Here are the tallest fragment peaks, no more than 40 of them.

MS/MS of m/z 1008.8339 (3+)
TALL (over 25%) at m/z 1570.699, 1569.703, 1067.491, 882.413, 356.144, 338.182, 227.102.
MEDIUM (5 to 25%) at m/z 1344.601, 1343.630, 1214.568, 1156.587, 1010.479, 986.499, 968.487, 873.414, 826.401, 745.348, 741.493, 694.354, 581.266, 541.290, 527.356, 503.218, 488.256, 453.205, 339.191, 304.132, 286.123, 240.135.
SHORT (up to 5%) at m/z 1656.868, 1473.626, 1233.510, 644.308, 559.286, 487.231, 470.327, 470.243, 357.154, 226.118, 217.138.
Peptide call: ATMLAAGEAGLIGLSVPEEFGGAGMLQDYR - 0.99
PTMs: none | Elemental formula: C132H210N34O43S2 | Theoretical neutral mass: 3023.4732 Da | Intensity explained: 83% | Bond coverage: 16 of 29 | Stretches of unproven order: A1-M3, L4-A5, G7-E8, A9-G10, I12-G13, L14-V16, P17-E19, G22-A23, G24-M25, Y29-R30
Peak labels:
- 227.10: internal PE
- 286.12: b3-H2O
- 304.13: b3
- 338.18: y2
- 356.14: internal PEE
- 453.21: y3
- 470.24: b5-H2O
- 488.26: b5
- 541.29: b6-H2O
- 559.29: b6
- 581.27: y4
- 694.35: y5
- 745.35: b8
- 873.41: b10
- 882.41: y7
- 968.49: b11-H2O
- 986.50: b11
- 1010.48: y9
- 1067.49: y10
- 1156.59: b13
- 1214.57: y11
- 1569.70: y14
- 1570.70: y14 13C

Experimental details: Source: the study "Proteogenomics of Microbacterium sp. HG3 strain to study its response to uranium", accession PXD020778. The sample was obtained from Microbacterium sp. Experimental condition: strain: HG3. The proteins underwent trypsin digestion. Mass spectrometer used: Q Exactive HF.